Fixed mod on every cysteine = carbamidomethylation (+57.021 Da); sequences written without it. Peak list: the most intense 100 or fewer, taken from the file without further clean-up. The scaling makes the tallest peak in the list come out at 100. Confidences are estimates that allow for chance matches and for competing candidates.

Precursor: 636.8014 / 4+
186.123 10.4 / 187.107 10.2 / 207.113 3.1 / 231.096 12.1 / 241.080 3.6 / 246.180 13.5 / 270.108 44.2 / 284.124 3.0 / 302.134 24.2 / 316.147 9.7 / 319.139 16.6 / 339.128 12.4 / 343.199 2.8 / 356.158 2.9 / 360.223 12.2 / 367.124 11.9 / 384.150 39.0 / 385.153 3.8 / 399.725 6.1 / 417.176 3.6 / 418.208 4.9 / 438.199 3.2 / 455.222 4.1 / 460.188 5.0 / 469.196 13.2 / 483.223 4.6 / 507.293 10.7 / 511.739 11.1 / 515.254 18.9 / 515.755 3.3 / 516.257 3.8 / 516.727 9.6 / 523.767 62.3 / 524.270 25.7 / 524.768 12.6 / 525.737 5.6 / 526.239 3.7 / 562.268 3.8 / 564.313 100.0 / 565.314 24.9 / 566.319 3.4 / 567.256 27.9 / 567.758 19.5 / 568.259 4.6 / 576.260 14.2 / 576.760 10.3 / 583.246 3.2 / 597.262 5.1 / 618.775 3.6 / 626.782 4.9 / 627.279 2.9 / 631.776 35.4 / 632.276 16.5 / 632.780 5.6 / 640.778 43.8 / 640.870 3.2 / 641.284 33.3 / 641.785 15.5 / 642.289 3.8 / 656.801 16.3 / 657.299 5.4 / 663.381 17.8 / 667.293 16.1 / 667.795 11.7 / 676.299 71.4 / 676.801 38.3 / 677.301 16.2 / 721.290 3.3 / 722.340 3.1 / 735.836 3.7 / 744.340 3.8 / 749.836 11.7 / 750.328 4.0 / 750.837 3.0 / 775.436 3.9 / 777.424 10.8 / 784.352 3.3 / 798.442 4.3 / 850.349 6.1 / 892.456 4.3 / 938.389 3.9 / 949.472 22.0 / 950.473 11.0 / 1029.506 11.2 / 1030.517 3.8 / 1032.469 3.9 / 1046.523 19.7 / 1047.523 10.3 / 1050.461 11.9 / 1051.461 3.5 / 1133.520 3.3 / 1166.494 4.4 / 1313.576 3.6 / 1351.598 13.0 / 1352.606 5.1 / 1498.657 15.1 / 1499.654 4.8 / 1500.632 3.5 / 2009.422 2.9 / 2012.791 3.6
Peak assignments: [(246.180, "y2"), (360.223, "y3"), (507.293, "y4"), (564.313, "y5"), (663.381, "y6"), (777.424, "y7"), (892.456, "y8"), (949.472, "y9"), (1046.523, "y10"), (523.767, "y10(2+)"), (187.107, "b2"), (316.147, "b3"), (850.349, "b7"), (284.124, "b7(3+)"), (469.196, "b8(2+)"), (1050.461, "b9"), (525.737, "b9(2+)"), (576.260, "b10(2+)"), (640.778, "b11(2+)"), (1351.598, "b12"), (676.299, "b12(2+)"), (1498.657, "b13"), (749.836, "b13(2+)"), (343.199, "y3-17"), (1029.506, "y10-17"), (515.254, "y10-17(2+)"), (460.188, "b8-18(2+)"), (516.727, "b9-18(2+)"), (567.256, "b10-18(2+)"), (631.776, "b11-18(2+)"), (667.293, "b12-18(2+)"), (231.096, "int(TE)"), (270.108, "int(PGD)"), (302.134, "int(TEA)"), (319.139, "int(GFN)"), (384.150, "int(PGDN)"), (417.176, "int(FPGD)"), (418.208, "int(NVGF)"), (483.223, "int(PGDNV)"), (385.153, "int(PGDN) iso1"), (515.755, "y10-17(2+) iso1"), (516.257, "y10-17(2+) iso2"), (524.270, "y10(2+) iso1"), (524.768, "y10(2+) iso2"), (526.239, "b9(2+) iso1"), (565.314, "y5 iso1"), (566.319, "y5 iso2"), (567.758, "b10-18(2+) iso1"), (568.259, "b10-18(2+) iso2"), (576.760, "b10(2+) iso1"), (632.276, "b11-18(2+) iso1"), (632.780, "b11-18(2+) iso2"), (641.284, "b11(2+) iso1"), (641.785, "b11(2+) iso2"), (642.289, "b11(2+) iso3"), (667.795, "b12-18(2+) iso1"), (676.801, "b12(2+) iso1"), (677.301, "b12(2+) iso2"), (950.473, "y9 iso1"), (1030.517, "y10-17 iso1"), (1047.523, "y10 iso1"), (1051.461, "b9 iso1"), (1352.606, "b12 iso1"), (1499.654, "b13 iso1")]
Rank 1: SVEMHHESLTEAFPGDNVGFNVK
Estimated probability: 0.99
Mods: none
Elemental formula: C111H166N30O37S
Precursor mass error: +0.6 ppm
Matched intensity: 86%
Bonds covered: 17 of 22
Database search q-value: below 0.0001

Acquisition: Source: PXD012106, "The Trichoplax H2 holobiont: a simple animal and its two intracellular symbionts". Sample organism: Trichoplax sp. H2. Recorded for this sample: material: whole animals. Digest: trypsin. Spectra were acquired by HCD fragmentation; the instrument was Q Exactive.